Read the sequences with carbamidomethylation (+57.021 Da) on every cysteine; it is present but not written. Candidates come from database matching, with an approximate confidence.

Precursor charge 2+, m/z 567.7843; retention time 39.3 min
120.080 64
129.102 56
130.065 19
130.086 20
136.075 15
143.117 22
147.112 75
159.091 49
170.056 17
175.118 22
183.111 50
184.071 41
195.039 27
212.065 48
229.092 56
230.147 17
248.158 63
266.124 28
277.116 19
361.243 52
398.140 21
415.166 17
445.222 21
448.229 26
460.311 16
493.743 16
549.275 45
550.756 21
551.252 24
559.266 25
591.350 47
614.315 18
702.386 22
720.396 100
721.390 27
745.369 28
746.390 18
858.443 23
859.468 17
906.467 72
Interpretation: NNWEMVITK 99%
Calculated monoisotopic mass: 1133.5539 Da | Precursor neutral mass: 1133.554 Da
Fragment matches: 129.102: y_1-H2O; 130.086: y_1-NH3; 147.112: y_1; 159.091: imm W; 212.065: b_2-NH3; 229.092: b_2; 230.147: y_2-H2O; 248.158: y_2; 361.243: y_3; 398.140: b_3-NH3; 415.166: b_3; 445.222: y_7-NH3(2+); 460.311: y_4; 559.266: p-NH3(2+); 591.350: y_5; 702.386: y_6-H2O; 720.396: y_6; 906.467: y_7

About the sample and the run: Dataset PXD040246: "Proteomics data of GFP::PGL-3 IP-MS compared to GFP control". Sampled organism(s): Caenorhabditis elegans. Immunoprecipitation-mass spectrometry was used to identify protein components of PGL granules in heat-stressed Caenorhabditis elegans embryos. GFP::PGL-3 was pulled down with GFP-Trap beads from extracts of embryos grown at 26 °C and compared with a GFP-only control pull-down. Protein digestion was performed with trypsin. Tandem mass spectra were obtained on Orbitrap Exploris 480 by means of HCD fragmentation.